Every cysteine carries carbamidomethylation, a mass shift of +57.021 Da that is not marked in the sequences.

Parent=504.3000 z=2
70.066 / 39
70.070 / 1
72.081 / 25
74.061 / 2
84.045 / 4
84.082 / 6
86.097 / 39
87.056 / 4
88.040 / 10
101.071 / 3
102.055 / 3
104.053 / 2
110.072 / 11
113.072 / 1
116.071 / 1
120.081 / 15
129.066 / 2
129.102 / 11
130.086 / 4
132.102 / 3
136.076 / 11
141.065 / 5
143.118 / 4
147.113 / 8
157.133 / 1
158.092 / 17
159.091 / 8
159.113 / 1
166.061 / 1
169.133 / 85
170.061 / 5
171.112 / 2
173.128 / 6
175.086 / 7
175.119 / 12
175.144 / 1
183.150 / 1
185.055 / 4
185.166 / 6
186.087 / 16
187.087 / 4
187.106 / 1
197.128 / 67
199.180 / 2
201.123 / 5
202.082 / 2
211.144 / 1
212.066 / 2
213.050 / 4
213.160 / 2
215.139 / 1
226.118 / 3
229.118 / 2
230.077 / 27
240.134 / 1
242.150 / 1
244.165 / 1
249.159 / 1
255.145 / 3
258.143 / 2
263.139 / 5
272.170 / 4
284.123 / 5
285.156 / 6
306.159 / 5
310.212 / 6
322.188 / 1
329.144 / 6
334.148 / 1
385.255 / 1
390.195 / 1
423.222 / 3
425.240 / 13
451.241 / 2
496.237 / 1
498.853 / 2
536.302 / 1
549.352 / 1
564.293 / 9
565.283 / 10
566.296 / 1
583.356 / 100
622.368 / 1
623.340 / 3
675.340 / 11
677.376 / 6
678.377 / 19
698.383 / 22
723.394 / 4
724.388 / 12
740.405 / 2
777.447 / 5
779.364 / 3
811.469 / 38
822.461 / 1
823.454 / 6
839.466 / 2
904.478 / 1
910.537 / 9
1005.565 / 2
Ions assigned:
70.066,P immonium
72.081,V immonium
74.061,T immonium
86.097,L/I immonium
88.040,D immonium
158.092,y1-NH3
169.133,a2
175.119,y1
183.150,int LP-CO
185.166,int VI-CO
197.128,b2
201.123,int ID-CO
211.144,int LP
213.160,int VI
215.139,int TL
229.118,int ID
255.145,y2-NH3
272.170,y2
310.212,b3
385.255,y3
425.240,b4
583.356,y5
623.340,b6
698.383,y6
811.469,y7
910.537,y8
Candidate: PVIDPTLPR
Match confidence: very high, 99%
Formula: C46H78N12O13 | Precursor error: +4.3 ppm | Backbone bonds with an ion: 7 of 8 | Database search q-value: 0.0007 | Residues the ladder does not order: P5-T6

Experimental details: The biological source of the sample is Arabidopsis thaliana. Sample conditions: strain: Col-0; material: root; treatment: biotin 150 µM, 1 h; extract: streptavidin pull-down of biotinylated proteins. Protease for the digest: trypsin. Acquisition instrument: Q Exactive HF. Fragment m/z values are singly charged equivalents where a charge could be assigned, and as recorded otherwise.